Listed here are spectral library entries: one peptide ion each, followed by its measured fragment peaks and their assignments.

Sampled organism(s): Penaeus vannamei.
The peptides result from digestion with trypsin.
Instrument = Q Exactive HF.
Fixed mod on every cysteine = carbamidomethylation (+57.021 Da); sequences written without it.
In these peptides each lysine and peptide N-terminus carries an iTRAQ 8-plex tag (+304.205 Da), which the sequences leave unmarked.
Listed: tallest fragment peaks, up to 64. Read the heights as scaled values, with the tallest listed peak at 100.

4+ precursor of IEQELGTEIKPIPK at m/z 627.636
102.055,19 [immonium E] | 110.072,30 | 136.076,21 | 139.086,11 | 141.093,18 | 143.099,33 | 145.099,50 | 145.110,14 | 147.110,21 | 149.116,11 |
159.091,17 | 163.110,20 | 175.119,48 | 183.149,27 | 201.182,70 | 203.183,20 | 211.143,13 | 219.192,79 | 221.194,25 | 230.113,11 |
253.079,25 | 258.107,12 | 271.175,11 | 274.687,25 [y_2(2+)] | 295.135,21 | 305.209,73 [tag ion] | 388.280,11 | 397.696,19 | 404.279,45 | 411.693,30 |
418.293,92 [b_1] | 425.175,15 | 451.314,78 [y_1] | 461.301,21 | 475.711,14 | 476.214,33 | 490.321,12 | 519.306,20 | 532.754,15 | 547.338,23 [b_2] |
548.367,100 [y_2] | 618.354,11 | 619.394,36 | 634.332,12 | 668.384,12 | 675.394,21 [b_3] | 703.426,12 | 734.420,28 | 735.422,28 | 758.505,34 [y_4] |
776.442,12 [a_4] | 795.995,12 [y_9(2+)] | 804.440,45 [b_4] | 818.456,11 | 849.444,33 | 850.450,37 | 875.505,11 [b_10(2+)] | 917.514,14 [b_5] | 947.550,14 | 948.533,49 |
949.520,47 | 950.505,15 | 1035.544,13 | 1110.636,16
Confidence: 99%

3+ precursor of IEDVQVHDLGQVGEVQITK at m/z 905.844
110.072,44 [immonium H] | 136.076,16 | 139.087,12 | 141.093,17 | 143.099,13 | 145.099,20 | 147.110,17 | 149.117,13 | 156.077,15 | 157.097,10 |
159.092,18 | 163.111,11 | 175.119,16 | 201.182,37 | 203.103,34 | 203.183,20 | 205.191,14 | 219.193,39 | 221.194,18 | 223.201,12 |
253.078,100 | 288.203,18 | 305.208,25 | 323.218,13 | 376.241,9 | 399.185,11 | 404.275,10 | 418.293,35 [b_1] | 451.316,38 [y_1] | 521.775,9 |
547.338,8 [b_2] | 552.364,33 [y_2] | 563.311,12 [b_7(2+)] | 583.311,10 | 599.282,8 | 604.353,13 | 604.814,8 | 620.826,62 [b_8(2+)] | 662.365,20 [b_3] | 665.451,17 [y_3] |
677.370,17 [b_9(2+)] | 689.411,13 | 705.880,22 [b_10(2+)] | 714.393,17 | 717.443,8 | 755.915,8 | 761.430,11 [b_4] | 769.345,11 | 769.909,37 [b_11(2+)] | 793.513,13 [y_4] |
819.445,14 [b_12(2+)] | 820.913,10 | 822.400,85 | 826.470,9 | 847.955,9 [b_13(2+)] | 864.439,8 | 889.495,25 [b_5] | 892.585,11 [y_5] | 912.475,16 [b_14(2+)] | 988.562,24 [b_6] |
1042.544,23 | 1078.643,25 [y_7] | 1177.722,8 [y_8] | 1558.811,8
Confidence: 99%

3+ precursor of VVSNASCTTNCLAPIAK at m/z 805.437
110.071,16 | 136.075,14 | 139.087,7 | 141.093,15 | 143.101,19 | 143.111,7 | 145.099,28 | 145.111,7 | 147.109,8 | 149.116,9 |
158.081,11 | 159.091,6 | 159.105,7 | 160.087,27 | 163.097,10 | 163.111,14 | 166.053,7 | 173.128,8 | 175.119,16 | 183.149,16 |
200.128,11 | 201.181,29 | 203.121,8 | 203.183,14 | 205.122,11 | 205.190,10 | 211.143,8 | 219.192,34 | 221.193,15 | 223.200,7 |
253.079,8 | 279.135,7 | 305.209,30 [tag ion] | 323.217,8 | 366.747,10 [y_4(2+)] | 375.210,9 | 376.285,8 [a_1] | 388.230,9 | 403.276,8 | 404.278,100 [b_1] |
418.293,40 | 420.230,9 | 422.290,8 | 451.313,30 [y_1] | 503.347,8 [b_2] | 518.300,7 | 519.304,96 | 522.352,26 [y_2] | 576.326,10 | 578.253,49 |
647.405,6 | 675.394,16 | 702.420,7 | 704.334,8 | 732.489,43 [y_4] | 749.850,6 | 750.349,14 | 774.424,7 | 775.454,9 [b_5] | 787.407,26 |
788.466,18 | 803.527,7 [y_5] | 862.499,8 [b_6] | 1192.639,7
Confidence: 99%

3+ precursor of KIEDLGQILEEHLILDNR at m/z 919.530
101.071,13 [immonium Q] | 102.056,16 [immonium E] | 110.071,83 [immonium H] | 130.066,17 | 136.076,92 | 139.086,19 | 141.093,33 | 143.101,22 | 145.099,40 | 145.110,13 |
147.110,34 | 149.116,17 | 156.077,14 | 157.097,14 | 158.081,22 | 159.092,44 | 159.104,14 | 163.111,21 | 169.098,19 | 175.119,46 [y_1] |
201.182,64 | 203.184,46 | 205.189,19 | 213.086,18 | 219.193,63 | 221.194,42 | 223.200,27 | 227.103,14 | 253.079,86 | 289.161,100 [y_2] |
293.113,13 | 305.208,46 | 323.218,34 | 369.258,14 [b_1(2+)] | 376.245,14 | 385.165,17 | 397.207,14 | 407.164,20 | 418.293,32 | 434.247,18 |
451.315,64 | 517.274,17 [y_4] | 547.834,59 [b_4(2+)] | 597.314,16 | 604.370,14 [b_5(2+)] | 630.362,20 [y_5] | 632.889,23 [b_6(2+)] | 657.813,13 | 661.416,15 | 682.921,18 |
696.917,67 [b_7(2+)] | 703.335,16 | 743.445,25 [y_6] | 753.465,24 [b_8(2+)] | 793.443,15 | 823.483,16 | 880.504,19 [y_7] | 1009.540,17 [y_8] | 1054.533,13 | 1138.595,22 [y_9] |
1139.572,19 | 1226.640,13 | 1251.670,29 [y_10] | 1255.531,14
Confidence: 99%